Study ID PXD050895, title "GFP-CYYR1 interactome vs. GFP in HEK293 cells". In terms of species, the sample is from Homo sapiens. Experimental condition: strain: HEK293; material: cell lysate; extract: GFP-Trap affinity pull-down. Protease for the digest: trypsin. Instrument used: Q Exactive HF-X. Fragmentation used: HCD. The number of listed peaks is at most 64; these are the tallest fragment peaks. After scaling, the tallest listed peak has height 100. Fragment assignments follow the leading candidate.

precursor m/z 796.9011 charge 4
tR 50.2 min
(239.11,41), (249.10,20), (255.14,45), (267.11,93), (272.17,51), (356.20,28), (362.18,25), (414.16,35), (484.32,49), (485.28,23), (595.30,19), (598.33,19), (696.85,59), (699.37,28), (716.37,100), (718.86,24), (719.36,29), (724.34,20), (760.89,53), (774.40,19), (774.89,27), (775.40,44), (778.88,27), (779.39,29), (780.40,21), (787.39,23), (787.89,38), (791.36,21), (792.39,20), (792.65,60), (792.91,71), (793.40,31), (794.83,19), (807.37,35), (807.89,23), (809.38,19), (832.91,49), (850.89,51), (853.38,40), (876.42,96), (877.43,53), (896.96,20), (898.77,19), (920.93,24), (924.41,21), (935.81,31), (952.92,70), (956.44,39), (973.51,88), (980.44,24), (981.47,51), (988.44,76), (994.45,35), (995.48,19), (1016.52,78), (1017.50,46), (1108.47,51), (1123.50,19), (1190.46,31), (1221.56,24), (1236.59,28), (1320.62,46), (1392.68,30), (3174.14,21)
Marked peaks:
595.30	y(4)
724.34	y(5)
853.38	y(6)
981.47	y(7)
1392.68	y(12)
696.85	y(12)^2
760.89	y(13)^2
935.81	y(24)^3
973.51	y(25)^3
1016.52	y(26)^3
267.11	b(2)
718.86	b(12)^2
775.40	b(13)^2
832.91	b(14)^2
896.96	b(15)^2
249.10	b(2)-H2O
362.18	b(3)-H2O
239.11	a(2)
792.39	parent-H2O^4
792.65	parent-NH3^4
719.36	b(12)^2 13C
Ranked matches:
1) HELLNSTREDLQLDKPASGVKEEWYAR: 90%
Calculated mass: 3183.5949 Da
Share of listed intensity explained: 36%
Bond coverage: 11 of 26
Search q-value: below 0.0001
Order not fixed by the main ion series: L4-Q12, P16-V20, W24-R27